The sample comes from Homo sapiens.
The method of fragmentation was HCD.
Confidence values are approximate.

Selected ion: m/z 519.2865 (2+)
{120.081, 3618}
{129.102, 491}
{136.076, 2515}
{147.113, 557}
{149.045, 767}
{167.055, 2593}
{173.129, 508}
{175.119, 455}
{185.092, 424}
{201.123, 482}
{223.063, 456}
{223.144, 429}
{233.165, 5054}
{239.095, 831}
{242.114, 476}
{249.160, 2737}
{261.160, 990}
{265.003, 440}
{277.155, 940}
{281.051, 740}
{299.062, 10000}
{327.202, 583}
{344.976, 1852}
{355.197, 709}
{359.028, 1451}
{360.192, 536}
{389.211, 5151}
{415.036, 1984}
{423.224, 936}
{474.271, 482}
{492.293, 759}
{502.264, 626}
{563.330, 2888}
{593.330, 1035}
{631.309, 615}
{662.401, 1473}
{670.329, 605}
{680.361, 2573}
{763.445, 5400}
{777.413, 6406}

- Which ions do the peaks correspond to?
  imm F (120.081) | y1-H2O (129.102) | y1 (147.113) | a2 (233.165) | PSG internal (242.114) | b2 (261.160) | PSGL internal (355.197) | y7^2 (389.211) | y3 (423.224) | a5 (474.271) | b5 (502.264) | y5 (593.330) | PSGLFE internal (631.309) | y6 (680.361) | y7 (777.413)

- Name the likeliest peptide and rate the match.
  LFPSGLFEK (near certain, 99%)